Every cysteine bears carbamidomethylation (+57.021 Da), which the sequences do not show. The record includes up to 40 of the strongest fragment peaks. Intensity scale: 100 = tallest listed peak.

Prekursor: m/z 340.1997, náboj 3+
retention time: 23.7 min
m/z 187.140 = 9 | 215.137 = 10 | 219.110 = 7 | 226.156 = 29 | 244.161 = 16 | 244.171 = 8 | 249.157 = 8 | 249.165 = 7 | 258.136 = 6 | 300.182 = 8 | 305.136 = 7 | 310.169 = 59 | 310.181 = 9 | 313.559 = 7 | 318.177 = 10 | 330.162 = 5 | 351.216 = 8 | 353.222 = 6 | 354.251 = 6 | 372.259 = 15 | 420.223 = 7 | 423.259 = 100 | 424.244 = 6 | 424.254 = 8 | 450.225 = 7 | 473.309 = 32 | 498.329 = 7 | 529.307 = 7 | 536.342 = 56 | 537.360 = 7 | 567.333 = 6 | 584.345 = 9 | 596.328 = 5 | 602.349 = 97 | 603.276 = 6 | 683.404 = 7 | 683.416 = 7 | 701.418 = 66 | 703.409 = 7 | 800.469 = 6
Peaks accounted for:
244.161  y(2) +PK
372.259  y(3) +K
473.309  y(4) +T
602.349  y(5) +E
701.418  y(6) +V
351.216  y(6)++
219.110  b(2) +FA
318.177  b(3) +V
226.156  y(2)-H2O
354.251  y(3)-H2O
584.345  y(5)-H2O
683.404  y(6)-H2O
Rank 1: FAVVETKPK
Confidence: 99%
Runners-up: n/a
Modifications: none
Calculated monoisotopic mass: 1017.5859 Da
Precursor error: -8.4 ppm
Backbone bonds with an ion: 6 of 8
Protein: VCP-like ATPase (NEF87_005018, A0ABY6HYW3)
Species: Candidatus Lokiarchaeum

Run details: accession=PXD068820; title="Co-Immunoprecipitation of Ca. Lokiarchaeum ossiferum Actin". Organism(s): Candidatus Lokiarchaeum ossiferum. Sample details: material: formaldehyde-crosslinked cell lysate; treatment: IgG beads (control); extract: immunoprecipitation, on-bead digest. enzyme=trypsin. Instrument = timsTOF HT.